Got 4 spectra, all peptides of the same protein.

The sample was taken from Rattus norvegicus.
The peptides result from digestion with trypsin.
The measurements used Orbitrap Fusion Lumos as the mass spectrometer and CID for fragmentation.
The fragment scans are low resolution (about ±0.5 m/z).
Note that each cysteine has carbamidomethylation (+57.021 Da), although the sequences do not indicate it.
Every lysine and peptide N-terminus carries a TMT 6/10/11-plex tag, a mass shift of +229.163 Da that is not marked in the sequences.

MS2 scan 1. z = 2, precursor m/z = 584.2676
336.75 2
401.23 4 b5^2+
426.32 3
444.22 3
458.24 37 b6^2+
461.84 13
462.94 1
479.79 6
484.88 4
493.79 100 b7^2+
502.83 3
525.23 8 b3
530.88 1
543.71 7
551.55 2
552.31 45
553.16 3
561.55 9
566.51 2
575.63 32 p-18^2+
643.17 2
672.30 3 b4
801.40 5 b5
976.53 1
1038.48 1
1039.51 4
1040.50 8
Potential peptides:
1. GTHM[+15.9949]ENAY [98%]

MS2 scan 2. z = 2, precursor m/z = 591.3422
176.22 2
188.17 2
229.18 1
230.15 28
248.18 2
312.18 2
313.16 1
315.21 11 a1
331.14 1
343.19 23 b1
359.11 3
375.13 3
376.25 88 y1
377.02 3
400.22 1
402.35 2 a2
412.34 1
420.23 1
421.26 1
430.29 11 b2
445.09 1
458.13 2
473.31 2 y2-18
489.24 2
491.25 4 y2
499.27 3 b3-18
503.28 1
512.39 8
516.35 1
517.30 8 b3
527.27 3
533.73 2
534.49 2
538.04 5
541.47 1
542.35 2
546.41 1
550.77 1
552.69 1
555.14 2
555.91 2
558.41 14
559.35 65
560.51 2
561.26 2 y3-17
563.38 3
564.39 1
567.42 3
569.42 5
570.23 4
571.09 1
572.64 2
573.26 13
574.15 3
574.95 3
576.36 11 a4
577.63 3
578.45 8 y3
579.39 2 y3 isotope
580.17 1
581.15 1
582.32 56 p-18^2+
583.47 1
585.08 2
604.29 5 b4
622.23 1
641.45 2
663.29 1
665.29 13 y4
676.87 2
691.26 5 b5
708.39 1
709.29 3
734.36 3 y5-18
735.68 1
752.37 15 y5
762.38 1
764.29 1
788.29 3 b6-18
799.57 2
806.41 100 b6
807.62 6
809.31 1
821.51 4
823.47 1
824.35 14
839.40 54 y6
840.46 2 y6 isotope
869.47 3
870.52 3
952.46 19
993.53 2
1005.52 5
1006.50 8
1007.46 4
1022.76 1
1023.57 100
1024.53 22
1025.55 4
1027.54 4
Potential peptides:
1. LSSSSDK [99%]

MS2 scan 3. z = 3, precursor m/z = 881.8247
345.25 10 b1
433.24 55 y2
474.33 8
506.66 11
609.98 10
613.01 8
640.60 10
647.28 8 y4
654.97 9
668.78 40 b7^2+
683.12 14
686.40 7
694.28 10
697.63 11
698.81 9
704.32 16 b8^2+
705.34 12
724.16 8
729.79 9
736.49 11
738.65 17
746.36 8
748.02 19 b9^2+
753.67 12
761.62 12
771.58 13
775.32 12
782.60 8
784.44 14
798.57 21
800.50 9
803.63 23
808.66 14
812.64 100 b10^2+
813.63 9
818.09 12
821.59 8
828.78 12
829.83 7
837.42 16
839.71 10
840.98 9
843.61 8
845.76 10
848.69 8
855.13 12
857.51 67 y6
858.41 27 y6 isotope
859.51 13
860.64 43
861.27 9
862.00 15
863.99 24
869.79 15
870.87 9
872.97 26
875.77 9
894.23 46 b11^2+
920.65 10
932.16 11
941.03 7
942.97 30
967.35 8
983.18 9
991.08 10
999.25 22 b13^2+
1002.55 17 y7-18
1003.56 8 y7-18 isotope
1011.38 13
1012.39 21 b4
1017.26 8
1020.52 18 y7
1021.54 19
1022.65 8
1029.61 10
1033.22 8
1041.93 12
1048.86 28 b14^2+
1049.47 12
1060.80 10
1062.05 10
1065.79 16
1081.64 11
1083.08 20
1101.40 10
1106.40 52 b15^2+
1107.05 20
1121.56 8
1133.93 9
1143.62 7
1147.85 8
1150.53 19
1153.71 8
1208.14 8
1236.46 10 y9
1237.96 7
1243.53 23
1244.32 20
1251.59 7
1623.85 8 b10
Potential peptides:
1. DFYKPNLASEYPLVDGK [99%]

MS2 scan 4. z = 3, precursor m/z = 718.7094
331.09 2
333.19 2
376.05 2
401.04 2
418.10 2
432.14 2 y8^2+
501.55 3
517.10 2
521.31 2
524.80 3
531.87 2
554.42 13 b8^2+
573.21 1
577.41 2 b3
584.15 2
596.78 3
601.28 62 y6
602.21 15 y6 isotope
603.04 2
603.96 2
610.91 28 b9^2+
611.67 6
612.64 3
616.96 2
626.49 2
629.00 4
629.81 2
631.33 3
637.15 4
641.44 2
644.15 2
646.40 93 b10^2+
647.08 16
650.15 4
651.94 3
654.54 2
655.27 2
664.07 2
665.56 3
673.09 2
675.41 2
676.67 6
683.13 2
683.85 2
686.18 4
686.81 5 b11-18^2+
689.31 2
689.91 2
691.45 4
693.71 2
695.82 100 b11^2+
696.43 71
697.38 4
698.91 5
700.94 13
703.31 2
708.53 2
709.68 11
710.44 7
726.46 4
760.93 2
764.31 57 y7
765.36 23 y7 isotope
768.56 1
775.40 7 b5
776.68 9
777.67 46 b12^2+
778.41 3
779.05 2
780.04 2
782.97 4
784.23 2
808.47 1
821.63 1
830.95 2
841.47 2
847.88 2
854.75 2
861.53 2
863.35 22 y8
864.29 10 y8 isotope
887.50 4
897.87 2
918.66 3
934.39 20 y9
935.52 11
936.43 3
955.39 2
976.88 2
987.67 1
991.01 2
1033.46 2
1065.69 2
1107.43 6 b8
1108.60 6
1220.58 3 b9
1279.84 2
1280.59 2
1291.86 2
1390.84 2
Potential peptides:
1. YALVVCGDIAVYPSGNAR [99%]

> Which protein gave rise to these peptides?
Hydroxymethylglutaryl-CoA synthase, mitochondrial (Hmgcs2, P22791).

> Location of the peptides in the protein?
YALVVCGDIAVYPSGNAR (189-206), GTHMENAY (232-239), DFYKPNLASEYPLVDGK (240-256), LSSSSDK (321-327).

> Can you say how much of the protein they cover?
Of 508 residues, they cover 50 (10%).